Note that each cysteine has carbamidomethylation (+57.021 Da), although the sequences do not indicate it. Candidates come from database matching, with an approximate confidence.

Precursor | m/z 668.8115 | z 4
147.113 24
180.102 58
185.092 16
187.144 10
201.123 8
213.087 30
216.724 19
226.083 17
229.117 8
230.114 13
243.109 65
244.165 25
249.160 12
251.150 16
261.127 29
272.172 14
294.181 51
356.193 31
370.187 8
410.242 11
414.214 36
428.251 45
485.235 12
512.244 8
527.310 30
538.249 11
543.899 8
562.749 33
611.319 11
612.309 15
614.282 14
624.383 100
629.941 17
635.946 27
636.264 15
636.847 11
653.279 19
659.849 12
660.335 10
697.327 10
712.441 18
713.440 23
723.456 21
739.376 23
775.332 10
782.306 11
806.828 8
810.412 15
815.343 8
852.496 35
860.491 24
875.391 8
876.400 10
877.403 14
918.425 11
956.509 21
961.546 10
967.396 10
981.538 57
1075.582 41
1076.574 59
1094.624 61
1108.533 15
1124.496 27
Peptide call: STSHVVQPSSLSNMEADHNDLEFK, 0.90
PTMs: none
Chemical formula: C112H174N32O42S
Monoisotopic mass: 2671.2184 Da
Bonds covered: 7 of 23
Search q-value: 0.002
Protein match: Golgin A4 (GOLGA4, A0A3Q1N365)
Measured neutral mass: 2671.217 Da
Peak identities:
- y2, 294.181
- y1, 147.113
- b7, 739.376
- b6, 611.319
- y13²⁺, 775.332
- b7²⁺, 370.187
- y15²⁺, 875.391
- b5, 512.244

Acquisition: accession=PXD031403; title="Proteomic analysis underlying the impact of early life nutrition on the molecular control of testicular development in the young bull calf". Sample species: Bos taurus. Sample conditions: material: testes parenchyma. For digestion, trypsin was used. Fragmentation by HCD; spectra measured on Q Exactive.